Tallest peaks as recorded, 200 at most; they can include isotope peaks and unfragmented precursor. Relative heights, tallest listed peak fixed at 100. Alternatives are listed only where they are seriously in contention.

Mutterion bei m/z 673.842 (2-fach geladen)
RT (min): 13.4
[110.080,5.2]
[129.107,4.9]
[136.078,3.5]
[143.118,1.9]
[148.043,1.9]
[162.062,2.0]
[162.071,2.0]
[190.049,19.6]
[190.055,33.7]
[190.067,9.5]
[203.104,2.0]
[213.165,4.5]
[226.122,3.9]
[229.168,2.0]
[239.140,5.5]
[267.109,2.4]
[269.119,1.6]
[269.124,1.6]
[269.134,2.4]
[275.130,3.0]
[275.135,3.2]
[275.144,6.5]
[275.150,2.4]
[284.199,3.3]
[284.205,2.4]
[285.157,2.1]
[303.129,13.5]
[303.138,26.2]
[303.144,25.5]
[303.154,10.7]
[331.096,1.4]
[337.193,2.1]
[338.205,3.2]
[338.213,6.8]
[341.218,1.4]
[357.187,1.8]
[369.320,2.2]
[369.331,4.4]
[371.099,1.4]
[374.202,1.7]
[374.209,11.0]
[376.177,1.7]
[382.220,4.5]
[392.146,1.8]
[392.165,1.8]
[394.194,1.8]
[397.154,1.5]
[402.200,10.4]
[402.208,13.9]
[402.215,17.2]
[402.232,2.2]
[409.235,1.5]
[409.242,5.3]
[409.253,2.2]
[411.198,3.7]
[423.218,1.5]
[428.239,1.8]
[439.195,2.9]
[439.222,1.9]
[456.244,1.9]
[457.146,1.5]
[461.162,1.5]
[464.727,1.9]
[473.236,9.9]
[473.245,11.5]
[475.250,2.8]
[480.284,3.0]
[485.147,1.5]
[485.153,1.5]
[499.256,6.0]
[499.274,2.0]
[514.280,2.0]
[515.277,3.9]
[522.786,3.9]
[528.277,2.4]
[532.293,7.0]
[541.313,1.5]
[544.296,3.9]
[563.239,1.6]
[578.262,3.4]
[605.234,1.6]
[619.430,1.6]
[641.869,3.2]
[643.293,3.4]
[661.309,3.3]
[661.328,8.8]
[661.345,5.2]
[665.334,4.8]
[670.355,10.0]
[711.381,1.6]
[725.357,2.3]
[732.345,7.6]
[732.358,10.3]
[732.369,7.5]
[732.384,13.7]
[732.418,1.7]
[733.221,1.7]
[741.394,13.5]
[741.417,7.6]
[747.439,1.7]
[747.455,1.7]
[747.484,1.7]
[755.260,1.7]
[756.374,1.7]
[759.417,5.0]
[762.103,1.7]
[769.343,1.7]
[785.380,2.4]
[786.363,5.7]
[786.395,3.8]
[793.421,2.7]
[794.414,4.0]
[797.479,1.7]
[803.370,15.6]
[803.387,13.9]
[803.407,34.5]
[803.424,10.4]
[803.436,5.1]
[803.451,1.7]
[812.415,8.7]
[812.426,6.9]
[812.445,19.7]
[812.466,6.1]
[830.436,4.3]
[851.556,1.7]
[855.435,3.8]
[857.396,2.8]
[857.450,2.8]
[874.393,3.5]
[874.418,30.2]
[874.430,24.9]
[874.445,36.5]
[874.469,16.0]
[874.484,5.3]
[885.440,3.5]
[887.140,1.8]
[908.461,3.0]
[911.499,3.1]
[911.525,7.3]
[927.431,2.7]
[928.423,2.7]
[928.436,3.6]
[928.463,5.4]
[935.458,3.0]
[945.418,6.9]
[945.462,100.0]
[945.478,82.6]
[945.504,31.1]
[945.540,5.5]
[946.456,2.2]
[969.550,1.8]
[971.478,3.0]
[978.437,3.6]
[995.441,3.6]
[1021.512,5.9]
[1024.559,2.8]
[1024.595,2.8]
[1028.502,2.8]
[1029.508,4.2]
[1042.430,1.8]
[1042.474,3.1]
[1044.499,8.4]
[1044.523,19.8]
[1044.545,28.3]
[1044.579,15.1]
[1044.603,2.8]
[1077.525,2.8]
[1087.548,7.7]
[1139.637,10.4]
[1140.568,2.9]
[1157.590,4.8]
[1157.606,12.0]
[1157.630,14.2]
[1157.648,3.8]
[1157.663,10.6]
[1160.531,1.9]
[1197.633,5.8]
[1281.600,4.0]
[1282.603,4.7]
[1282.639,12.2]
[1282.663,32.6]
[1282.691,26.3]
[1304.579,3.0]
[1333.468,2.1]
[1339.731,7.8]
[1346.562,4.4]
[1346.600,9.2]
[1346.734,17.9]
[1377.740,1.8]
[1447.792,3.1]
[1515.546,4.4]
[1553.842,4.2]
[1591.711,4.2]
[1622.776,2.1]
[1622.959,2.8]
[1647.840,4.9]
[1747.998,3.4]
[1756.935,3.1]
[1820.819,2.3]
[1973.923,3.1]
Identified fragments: 532.293 y4 | 661.328 y5 +E | 732.358 y6 +A | 803.407 y7 +A | 402.200 y7^2 | 874.445 y8 +A | 945.478 y9 +A | 1044.545 y10 +V | 1157.630 y11 +L | 190.055 b1 +(ac)-M(ox) | 303.138 b2 +L | 402.208 b3 +V | 473.245 b4 +A | 514.280 y4-H2O | 928.463 y9-NH3 | 464.727 y9-NH3^2 | 1139.637 y11-H2O | 239.140 b2-CH4SO | 480.284 b5-CH4SO | 162.062 a1 | 275.144 a2 | 374.209 a3 | 665.334 p-NH3^2 | 284.199 int. LVA | 285.157 int. AAAA | 357.187 int. AER
Proposed sequence: (ac)-M(ox)LVAAAAERNKD
How sure: 99%
Mods: acetylation on the N-terminus and oxidation on M1 | Elemental formula: C55H95N17O20S | Protein: Methyltransferase-like 26 (METTL26, Q96S19) | Location: 1-12 | Protein's organism: Homo sapiens | Residues the ladder does not order: R9-D12

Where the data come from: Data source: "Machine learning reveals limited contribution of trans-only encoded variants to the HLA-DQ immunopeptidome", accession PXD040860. Taxonomy: Homo sapiens. HLA-DQ-bound peptides were purified with an HLA-DQ-specific antibody from 16 HLA-homozygous B lymphoblastoid cell lines covering 14 frequent HLA-DQ molecules. The data were used to train and evaluate a peptide presentation predictor and to test whether trans-only HLA-DQ alpha/beta variants contribute to the HLA-DQ immunopeptidome. Each cell line's eluate was fractionated by reversed-phase HPLC, and each fraction was run separately. Sample conditions: run type: fraction series; strain: IHW09084; material: HLA-homozygous B lymphoblastoid cells; medium: RPMI with 15% fetal bovine serum and sodium pyruvate; extract: HLA-DQ-bound peptides (SPVL3 antibody affinity eluate); fraction: RP-HPLC fraction 21. The experiment did not involve protease digestion of the sample. Instrument: TripleTOF 5600.